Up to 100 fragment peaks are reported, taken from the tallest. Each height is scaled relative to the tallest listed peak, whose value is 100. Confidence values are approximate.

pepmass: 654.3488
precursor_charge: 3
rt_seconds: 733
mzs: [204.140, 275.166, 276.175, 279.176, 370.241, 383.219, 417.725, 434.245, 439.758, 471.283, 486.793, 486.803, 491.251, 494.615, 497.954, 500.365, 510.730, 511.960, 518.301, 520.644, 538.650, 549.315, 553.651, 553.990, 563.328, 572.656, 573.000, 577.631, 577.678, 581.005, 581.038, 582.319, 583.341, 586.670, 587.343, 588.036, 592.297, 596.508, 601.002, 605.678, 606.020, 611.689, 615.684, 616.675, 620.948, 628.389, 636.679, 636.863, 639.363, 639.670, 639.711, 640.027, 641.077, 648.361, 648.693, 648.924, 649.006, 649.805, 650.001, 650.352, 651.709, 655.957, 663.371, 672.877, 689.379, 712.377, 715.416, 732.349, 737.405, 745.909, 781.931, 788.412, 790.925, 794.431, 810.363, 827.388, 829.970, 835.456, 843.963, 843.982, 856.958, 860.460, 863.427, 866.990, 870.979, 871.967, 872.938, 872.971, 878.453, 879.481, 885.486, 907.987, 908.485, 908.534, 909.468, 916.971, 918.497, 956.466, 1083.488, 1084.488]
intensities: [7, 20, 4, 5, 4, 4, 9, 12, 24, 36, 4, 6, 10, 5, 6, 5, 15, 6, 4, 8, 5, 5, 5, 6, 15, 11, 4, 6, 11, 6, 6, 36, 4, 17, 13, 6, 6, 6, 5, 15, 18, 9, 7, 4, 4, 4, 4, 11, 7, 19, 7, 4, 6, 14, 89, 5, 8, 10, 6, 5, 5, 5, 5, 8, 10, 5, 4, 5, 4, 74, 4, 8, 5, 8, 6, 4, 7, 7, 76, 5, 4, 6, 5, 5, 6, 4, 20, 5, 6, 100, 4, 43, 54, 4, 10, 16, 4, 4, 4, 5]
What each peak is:
y7: 689.38
y15²⁺: 788.41
y17²⁺: 916.97
b5: 628.39
b6: 715.42
b8²⁺: 486.79
b11²⁺: 636.86
b13²⁺: 745.91
b14²⁺: 794.43
b15²⁺: 843.96
b16²⁺: 879.48
b17²⁺: 907.99
y17-NH3²⁺: 908.49
b7-NH3: 827.39
b12-H2O²⁺: 663.37
b13-NH3²⁺: 737.41
b15-NH3²⁺: 835.46
b16-NH3²⁺: 870.98
parent-H2O³⁺: 648.36
parent-NH3³⁺: 648.69
Peptide candidates: {"KEKIESEKGKDAFPVAGQ": "very strong"}
Mods: none | Molecular formula: C86H141N23O29 | Calculated mass: 1960.0266 Da | Matched intensity: 46% | Bond coverage: 11 of 17 | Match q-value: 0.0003 | Precursor neutral mass: 1960.025 Da | Specificity: one end was not made by the enzyme | Residues the ladder does not order: E2-K3, I4-E5, E7-K8, G9-D11, A12-F13

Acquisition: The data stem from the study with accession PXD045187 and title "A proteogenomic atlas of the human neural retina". Sample: Homo sapiens. Conditions of this sample: material: neural retina; clinical group: healthy (no visual impairment). The digest was prepared with chymotrypsin. Run on timsTOF Pro 2.